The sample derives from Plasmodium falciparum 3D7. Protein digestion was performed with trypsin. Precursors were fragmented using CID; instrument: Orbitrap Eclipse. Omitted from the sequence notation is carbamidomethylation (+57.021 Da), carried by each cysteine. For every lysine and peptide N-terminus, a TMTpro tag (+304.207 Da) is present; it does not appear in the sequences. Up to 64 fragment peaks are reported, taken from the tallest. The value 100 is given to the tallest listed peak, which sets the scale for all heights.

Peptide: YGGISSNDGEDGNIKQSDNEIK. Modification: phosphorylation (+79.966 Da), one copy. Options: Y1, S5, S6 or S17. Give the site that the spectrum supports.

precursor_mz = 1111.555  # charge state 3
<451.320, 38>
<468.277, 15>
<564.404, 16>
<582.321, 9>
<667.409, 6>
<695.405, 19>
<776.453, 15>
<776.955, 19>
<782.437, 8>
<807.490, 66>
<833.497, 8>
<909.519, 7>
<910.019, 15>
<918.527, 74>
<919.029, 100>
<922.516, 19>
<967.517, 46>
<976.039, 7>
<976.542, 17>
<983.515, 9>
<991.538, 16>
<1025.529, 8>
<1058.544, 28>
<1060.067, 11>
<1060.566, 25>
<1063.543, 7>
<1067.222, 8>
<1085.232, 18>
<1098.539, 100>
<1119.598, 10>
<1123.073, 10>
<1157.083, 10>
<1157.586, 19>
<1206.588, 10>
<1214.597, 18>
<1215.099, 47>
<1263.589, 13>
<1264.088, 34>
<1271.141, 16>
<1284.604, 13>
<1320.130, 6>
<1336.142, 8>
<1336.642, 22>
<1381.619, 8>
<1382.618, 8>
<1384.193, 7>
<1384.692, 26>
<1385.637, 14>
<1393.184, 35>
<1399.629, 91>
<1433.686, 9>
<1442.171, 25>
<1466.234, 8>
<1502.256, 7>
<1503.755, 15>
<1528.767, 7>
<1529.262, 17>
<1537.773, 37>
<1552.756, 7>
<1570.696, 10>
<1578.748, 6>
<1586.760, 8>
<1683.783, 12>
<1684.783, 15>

YGGISSNDGEDGNIKQS[Phospho]DNEIK, modified at S17. The site that agrees with y11++ at 967.517, b15++ at 1058.544 and b11 at 1399.629 is S17 and not S6. The observation of y11++ at 967.517, b15++ at 1058.544 and b11 at 1399.629 is consistent with S17 and inconsistent with S5. It is S17, and not Y1, that fits y11++ at 967.517, b15++ at 1058.544 and b11 at 1399.629.

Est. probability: 0.99
Identified fragments:
ion	m/z
y1	451.320
b1	468.277
y2	564.404
b3	582.321
a4	667.409
b4	695.405
y8-H3PO4++	776.453
y8-H3PO4++ isotope	776.955
b5	782.437
y4	807.490
y11-H3PO4++	918.527
y11-H3PO4++ isotope	919.029
y5	922.516
y11++	967.517
y12-H3PO4++	976.039
b7	983.515
y6-H3PO4	991.538
b15++	1058.544
b8	1098.539
y7-H3PO4	1119.598
b17-H3PO4++	1157.083
b17-H3PO4++ isotope	1157.586
b18-H3PO4++	1214.597
b18-H3PO4++ isotope	1215.099
b18++	1263.589
b18++ isotope	1264.088
b10	1284.604
b20-H3PO4++	1336.142
b20-H3PO4++ isotope	1336.642
b11-H2O	1381.619
b11-H2O isotope	1382.618
y21-H3PO4++	1384.193
b11	1399.629
b13	1570.696
b14	1683.783
b14 isotope	1684.783